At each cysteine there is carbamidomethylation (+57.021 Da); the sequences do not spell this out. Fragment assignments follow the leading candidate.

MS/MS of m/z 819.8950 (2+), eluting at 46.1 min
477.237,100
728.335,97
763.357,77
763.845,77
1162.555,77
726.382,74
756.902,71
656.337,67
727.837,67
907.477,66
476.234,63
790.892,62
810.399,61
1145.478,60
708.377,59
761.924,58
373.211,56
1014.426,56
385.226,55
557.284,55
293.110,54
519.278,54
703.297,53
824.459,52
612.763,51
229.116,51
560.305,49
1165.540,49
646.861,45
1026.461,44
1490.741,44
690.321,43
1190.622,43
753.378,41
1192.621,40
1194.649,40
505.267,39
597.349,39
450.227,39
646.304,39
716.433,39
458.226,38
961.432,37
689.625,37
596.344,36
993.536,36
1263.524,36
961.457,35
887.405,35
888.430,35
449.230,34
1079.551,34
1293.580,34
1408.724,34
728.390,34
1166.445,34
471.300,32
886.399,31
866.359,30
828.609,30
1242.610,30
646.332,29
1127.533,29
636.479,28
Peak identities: 458.226 [y4-H2O], 476.234 [y4], 477.237 [b4], 646.304 [y10^2+], 708.377 [y6-H2O], 726.382 [y6], 727.837 [y11^2+], 728.335 [y11^2+ iso1], 753.378 [b6], 763.357 [y12^2+], 886.399 [y7], 887.405 [y7 iso1], 1162.555 [y9]
ID: IAYEYLCHLEEAK [0.99]
Molecular formula: C74H111N17O23S | Theoretical neutral mass: 1637.7759 Da | Precursor mass error: -0.3 ppm | Bonds covered: 7 of 12 | Neutral mass: 1637.775 Da

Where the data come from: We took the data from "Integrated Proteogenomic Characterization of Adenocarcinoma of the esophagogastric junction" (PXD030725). The sample is from Homo sapiens. Sample conditions: material: esophagogastric junction tissue. The protease here was trypsin. Acquisition was done on autoflex.